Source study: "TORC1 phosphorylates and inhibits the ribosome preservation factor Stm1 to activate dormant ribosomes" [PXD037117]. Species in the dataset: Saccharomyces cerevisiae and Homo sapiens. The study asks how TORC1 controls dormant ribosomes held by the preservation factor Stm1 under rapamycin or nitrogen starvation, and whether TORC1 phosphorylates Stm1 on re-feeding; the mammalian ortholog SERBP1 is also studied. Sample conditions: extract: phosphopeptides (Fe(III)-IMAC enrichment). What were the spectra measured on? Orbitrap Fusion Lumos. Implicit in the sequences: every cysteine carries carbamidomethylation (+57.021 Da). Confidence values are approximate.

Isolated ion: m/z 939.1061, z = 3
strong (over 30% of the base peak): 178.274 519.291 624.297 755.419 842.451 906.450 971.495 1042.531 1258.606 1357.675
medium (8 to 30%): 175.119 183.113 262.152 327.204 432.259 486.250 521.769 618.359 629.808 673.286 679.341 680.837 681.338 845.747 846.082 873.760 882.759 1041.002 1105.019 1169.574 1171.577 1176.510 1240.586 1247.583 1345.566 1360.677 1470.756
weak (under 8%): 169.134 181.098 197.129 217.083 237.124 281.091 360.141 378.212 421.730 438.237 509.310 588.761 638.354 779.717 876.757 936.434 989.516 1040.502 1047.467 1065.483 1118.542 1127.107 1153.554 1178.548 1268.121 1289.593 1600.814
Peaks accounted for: {"y1": 175.119, "y2": 262.152, "y4": 432.259, "y5": 519.291, "y6": 618.359, "y7": 755.419, "y7 2+": 378.212, "y8": 842.451, "y8 2+": 421.730, "y9": 971.495, "y9 2+": 486.250, "y10": 1042.531, "y10 2+": 521.769, "y11": 1171.577, "y12": 1258.606, "y12 2+": 629.808, "y13": 1357.675, "y13 2+": 679.341, "y14": 1470.756, "y19 2+": 1040.502, "y20 2+": 1105.019, "y23 2+": 1268.121, "y23 3+": 845.747, "b2": 281.091, "b11": 1345.566, "b11 2+": 673.286, "y11-H2O": 1153.554, "y12-H2O": 1240.586, "b2-H3PO4": 183.113, "b5-H3PO4": 509.310, "b6-H3PO4": 638.354, "b10-H3PO4": 1118.542, "b11-H3PO4": 1247.583, "b11-H3PO4 2+": 624.297, "b12-H3PO4": 1360.677, "b12-H3PO4 2+": 680.837, "parent-H3PO4 3+": 906.450, "ES internal": 217.083, "PTK internal": 327.204, "TEE internal": 360.141, "b12-H3PO4 2+ M+1": 681.338, "y23 3+ M+1": 846.082, "y19 2+ M+1": 1041.002}
Proposed peptide: VT[+79.9663]PTKESYTEEIVSEAESHVSGISR, 0.98
Modifications: phosphorylation on T2 | Elemental formula: C116H188N31O48P | Precursor mass error: +0.1 ppm | Matched intensity: 82% | Neutral mass: 2814.296 Da | Order taken from the database: V1-T2, P3-K5, S7-E11, G22-I23